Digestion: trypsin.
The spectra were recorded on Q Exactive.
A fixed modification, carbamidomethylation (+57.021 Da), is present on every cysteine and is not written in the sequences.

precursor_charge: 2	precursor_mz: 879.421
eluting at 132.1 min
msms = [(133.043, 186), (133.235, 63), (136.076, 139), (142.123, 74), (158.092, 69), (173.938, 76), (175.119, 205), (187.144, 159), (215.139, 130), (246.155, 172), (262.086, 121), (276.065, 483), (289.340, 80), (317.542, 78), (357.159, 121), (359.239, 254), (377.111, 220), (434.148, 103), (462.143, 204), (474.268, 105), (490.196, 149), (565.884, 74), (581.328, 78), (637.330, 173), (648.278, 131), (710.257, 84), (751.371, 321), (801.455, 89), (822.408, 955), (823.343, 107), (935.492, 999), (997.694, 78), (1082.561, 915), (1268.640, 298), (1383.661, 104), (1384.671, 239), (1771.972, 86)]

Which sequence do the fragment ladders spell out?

Precursor neutral mass is 1756.827 Da (m/z 879.421, charge state 2+).

Reading from the C-terminal end, the y series starts at water plus a proton (19.018):
y1 175.119: +156.101 = R
y2 246.155: +71.036 = A
y3 359.239: +113.084 = L/I
y4 474.268: +115.029 = D
y5 637.330: +163.062 = Y
y6 751.371: +114.041 = N
y7 822.408: +71.037 = A
y8 935.492: +113.084 = L/I
y9 1082.561: +147.069 = F
y10 1268.640: +186.079 = W
y11 1383.661: +115.021 = D
Remainder from the last y ion to MH+: 374.17 = a gap of unknown composition

In the b series, reading runs from the N-terminus and begins at a proton (1.007):
b2 215.139: +214.132 = a gap, perhaps L/I + T
b4 490.196: +275.057 = a gap, perhaps C(+57.02) + D
b6 823.343: +333.147 = a gap, perhaps F + W

From b 215.139, y 1383.661 and the neutral mass: 160.04 = C(+57.02)

Together the steps give <214.132>CDWFLANYDLAR, with each open stretch written as its mass. Read L as L or I.

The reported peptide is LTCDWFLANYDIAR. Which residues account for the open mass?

LT accounts for the 214.132 gap (calc. 214.132).
Calculated mass 1756.824 Da; observed 1756.827 Da.

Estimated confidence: very high
Fragment matches: 935.492 [y8], 822.408 [y7], 1082.561 [y9], 276.065 [int(CD)], 751.371 [y6], 1268.640 [y10], 359.239 [y3], 377.111 [int(TCD)], 175.119 [y1], 462.143 [int(CDW)], 133.043 [C(cam) immonium], 637.330 [y5], 246.155 [y2], 187.144 [a2], 490.196 [b4], 136.076 [Y immonium], 215.139 [b2], 262.086 [int(TC)], 357.159 [b3-H2O], 823.343 [b6], 474.268 [y4], 1383.661 [y11], 158.092 [y1-NH3]